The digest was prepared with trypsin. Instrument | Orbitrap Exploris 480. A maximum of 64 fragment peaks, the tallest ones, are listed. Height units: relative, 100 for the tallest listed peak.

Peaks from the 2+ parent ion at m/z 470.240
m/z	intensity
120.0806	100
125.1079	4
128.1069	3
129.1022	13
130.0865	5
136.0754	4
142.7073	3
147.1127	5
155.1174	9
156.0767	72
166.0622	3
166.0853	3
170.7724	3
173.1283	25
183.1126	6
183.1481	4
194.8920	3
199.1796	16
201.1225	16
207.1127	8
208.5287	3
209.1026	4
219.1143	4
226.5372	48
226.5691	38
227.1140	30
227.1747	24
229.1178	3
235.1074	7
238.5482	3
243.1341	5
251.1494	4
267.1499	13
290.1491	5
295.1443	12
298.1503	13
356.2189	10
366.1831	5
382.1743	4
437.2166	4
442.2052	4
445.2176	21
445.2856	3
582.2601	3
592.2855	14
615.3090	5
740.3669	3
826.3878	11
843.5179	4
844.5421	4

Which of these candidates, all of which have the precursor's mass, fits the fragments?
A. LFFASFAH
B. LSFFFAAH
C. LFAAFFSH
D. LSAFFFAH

B (LSFFFAAH).

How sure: 0.99
Peak identities:
156.0767	y1
227.1140	y2
298.1503	y3
445.2176	y4
592.2855	y5
826.3878	y7
201.1225	b2
209.1026	y2-18
183.1126	b2-18
173.1283	a2
207.1127	internal-SF-28
219.1143	internal-FA
235.1074	internal-SF
267.1499	internal-FF-28
290.1491	internal-FAA
295.1443	internal-FF
366.1831	internal-FFA
382.1743	internal-SFF
437.2166	internal-FFAA
120.0806	F immonium